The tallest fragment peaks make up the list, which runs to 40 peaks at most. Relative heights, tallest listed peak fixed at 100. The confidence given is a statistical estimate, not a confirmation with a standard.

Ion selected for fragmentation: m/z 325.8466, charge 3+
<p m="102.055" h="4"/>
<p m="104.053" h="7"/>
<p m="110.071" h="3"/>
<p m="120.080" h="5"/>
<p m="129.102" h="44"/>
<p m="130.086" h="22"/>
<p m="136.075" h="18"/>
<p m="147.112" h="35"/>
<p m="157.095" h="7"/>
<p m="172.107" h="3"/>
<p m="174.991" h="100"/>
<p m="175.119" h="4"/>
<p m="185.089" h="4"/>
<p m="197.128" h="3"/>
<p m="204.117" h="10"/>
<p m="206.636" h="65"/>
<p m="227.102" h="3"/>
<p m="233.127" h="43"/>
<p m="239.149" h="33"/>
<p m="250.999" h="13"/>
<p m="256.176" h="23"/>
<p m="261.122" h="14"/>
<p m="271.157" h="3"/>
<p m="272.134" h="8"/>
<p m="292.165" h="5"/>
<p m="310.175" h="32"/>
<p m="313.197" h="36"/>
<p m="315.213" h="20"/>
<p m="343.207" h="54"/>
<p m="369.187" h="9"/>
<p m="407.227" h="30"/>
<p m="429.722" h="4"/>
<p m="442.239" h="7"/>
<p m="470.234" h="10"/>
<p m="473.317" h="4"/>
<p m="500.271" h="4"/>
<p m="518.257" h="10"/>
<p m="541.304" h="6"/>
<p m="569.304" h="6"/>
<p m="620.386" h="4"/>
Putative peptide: VRSPEPYK
Certainty: confident, 98%
Mods: none | Molecular formula: C44H70N12O13 | Theoretical neutral mass: 974.5185 Da | Precursor error: -0.6 ppm | Matched intensity: 62% | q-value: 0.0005 | Species: Bacillus subtilis | Observed mass: 974.518 Da | Order taken from the database: V1-R2, P4-E5
Fragment assignments: y1+ 147.112, y2+ 310.175, y3+ 407.227, y3++ 204.117, b2+ 256.176, b3+ 343.207, b3++ 172.107, b5+ 569.304, y1-H2O+ 129.102, y1-NH3+ 130.086, y2-H2O+ 292.165, y4-H2O+ 518.257, y7-H2O++ 429.722, b2-NH3+ 239.149, b2-NH3++ 120.080, a3+ 315.213, a5+ 541.304, internal SP-CO 157.095, internal SP 185.089, internal PE 227.102, internal PY-CO 233.127, internal PY 261.122, internal RSPE 470.234, immonium E 102.055, immonium Y 136.075

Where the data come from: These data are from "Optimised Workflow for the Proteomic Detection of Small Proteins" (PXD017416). The origin of the sample is Bacillus subtilis subsp. subtilis str. 168. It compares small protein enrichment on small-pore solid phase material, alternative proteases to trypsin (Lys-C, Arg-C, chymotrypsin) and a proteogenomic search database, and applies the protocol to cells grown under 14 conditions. The sample: strain: 168 trp+; material: cells (intracellular proteins); extract: Lys-C digest; method: Q Exactive, HCD. Protein cleavage by trypsin. The fragments were produced by HCD.